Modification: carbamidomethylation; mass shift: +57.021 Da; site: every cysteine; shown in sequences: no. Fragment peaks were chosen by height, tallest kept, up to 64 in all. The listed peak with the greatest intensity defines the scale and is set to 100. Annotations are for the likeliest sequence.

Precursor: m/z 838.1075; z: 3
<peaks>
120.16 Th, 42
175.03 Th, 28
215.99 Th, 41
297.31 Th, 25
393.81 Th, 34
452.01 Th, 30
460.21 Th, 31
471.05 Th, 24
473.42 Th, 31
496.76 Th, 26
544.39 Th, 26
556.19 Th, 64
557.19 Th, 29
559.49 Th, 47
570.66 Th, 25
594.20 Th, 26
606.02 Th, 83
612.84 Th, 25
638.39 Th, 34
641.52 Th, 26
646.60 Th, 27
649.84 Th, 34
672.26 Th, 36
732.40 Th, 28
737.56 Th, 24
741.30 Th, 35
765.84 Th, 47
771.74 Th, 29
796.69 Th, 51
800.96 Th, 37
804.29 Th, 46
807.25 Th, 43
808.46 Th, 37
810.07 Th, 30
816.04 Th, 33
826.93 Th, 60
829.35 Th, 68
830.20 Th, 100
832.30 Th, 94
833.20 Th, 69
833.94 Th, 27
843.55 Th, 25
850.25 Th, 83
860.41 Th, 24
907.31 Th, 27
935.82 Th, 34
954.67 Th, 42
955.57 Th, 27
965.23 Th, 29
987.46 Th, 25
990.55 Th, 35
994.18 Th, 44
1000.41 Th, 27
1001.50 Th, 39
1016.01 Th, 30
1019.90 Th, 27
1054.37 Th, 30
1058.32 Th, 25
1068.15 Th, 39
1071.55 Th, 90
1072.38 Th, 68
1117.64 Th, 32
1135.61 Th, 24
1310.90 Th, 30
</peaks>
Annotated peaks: 120.16 is immonium F, 460.21 is y4, 496.76 is b10^2, 559.49 is y5, 570.66 is b11^2, 606.02 is b12^2, 641.52 is b13^2, 672.26 is y6, 737.56 is b7, 832.30 is precursor-H2O^3, 1001.50 is y9
ID: SEGRPPLVVGFAAETDDVIVNAQK
ID confidence: near certain
Could also be: none found
Mods: none | Formula: C110H178N30O37 | Theoretical neutral mass: 2511.2969 Da | Error: +1.5 ppm | Explained intensity: 19% | Bond coverage: 9 of 23 | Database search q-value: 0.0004 | Source protein: Coenzyme A biosynthesis bifunctional protein CoaBC (coaBC, B7L2M7) | Precursor neutral mass: 2511.301 Da | Order not shown by the fragments: S1-L7, V8-G10, E14-T15, D16-V18, N21-K24

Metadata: The biological material was derived from Methylorubrum extorquens PA1. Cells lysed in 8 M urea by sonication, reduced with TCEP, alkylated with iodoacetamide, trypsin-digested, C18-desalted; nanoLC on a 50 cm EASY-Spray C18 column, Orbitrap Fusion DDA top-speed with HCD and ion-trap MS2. Recorded for this sample: strain: PA1; material: bacterial cells; setting: in planta (Arabidopsis thaliana phyllosphere). The sample was digested using trypsin. MS/MS on Orbitrap Fusion, fragmentation by HCD. Expect fragment mass errors of up to 0.5 m/z.